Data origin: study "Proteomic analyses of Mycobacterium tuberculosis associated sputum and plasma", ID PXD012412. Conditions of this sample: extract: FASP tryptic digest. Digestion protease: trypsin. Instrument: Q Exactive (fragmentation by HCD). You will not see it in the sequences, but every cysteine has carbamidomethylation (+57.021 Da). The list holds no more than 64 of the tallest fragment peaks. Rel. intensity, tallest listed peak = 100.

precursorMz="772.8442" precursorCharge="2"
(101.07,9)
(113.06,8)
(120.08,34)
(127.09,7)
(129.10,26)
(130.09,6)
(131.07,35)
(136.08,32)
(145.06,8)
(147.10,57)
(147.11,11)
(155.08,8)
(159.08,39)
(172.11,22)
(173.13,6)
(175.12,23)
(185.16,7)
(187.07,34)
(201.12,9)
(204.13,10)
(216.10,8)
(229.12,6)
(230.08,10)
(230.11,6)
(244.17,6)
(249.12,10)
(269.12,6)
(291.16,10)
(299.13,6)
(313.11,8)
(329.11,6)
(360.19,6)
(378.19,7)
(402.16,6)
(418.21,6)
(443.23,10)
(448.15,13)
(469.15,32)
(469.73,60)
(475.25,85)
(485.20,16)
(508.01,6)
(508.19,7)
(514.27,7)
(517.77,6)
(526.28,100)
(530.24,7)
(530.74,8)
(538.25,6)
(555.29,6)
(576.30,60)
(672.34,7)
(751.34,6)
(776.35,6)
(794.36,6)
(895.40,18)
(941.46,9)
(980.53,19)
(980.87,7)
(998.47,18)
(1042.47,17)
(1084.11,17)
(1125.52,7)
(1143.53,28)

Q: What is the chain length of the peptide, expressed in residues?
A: It has 15 residues.

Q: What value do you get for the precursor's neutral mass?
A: Multiplying (m/z − 1.00728) by 2 gives a neutral mass of 1543.674 Da.

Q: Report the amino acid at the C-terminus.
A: K, lysine.

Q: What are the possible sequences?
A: DASGATFTW(+31.99)TPSSGK
Posterior probability: 90%

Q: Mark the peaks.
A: y1 at 147.11, y2 at 204.13, y3 at 291.16, y4 at 378.19, y5 at 475.25, y6 at 576.30, y7 at 794.36, y8 at 895.40, y9 at 1042.47, y10 at 1143.53, b2 at 187.07, b5 at 402.16, b8 at 751.34, y1-H2O at 129.10, y1-NH3 at 130.09, y4-H2O at 360.19, y7-H2O at 776.35, y10-H2O at 1125.52, b4-H2O at 313.11, b6-H2O at 485.20, a2 at 159.08, internal ASG at 216.10, internal GAT at 230.11, immonium F at 120.08

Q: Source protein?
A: Immunoglobulin alpha-2 heavy chain (P0DOX2, Homo sapiens), residues 256 to 270 (shared; other genes: 1).